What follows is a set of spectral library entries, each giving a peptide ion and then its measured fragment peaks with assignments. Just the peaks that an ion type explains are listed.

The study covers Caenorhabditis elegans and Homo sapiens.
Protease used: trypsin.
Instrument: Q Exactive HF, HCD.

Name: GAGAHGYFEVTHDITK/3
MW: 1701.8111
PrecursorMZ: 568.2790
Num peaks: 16
120.081 79 F immonium
129.066 27 b2
129.103 92 y1-H2O
130.087 68 y1-NH3
136.076 96 Y immonium
147.113 100 y1
186.087 20 b3
200.103 15 internal AGA
248.160 50 y2
459.244 17 y4-NH3
613.332 19 y5
614.273 16 b7
671.792 22 b13++
714.380 20 y6
761.338 14 b8
890.382 23 b9
Assignment confidence: almost certain, 99%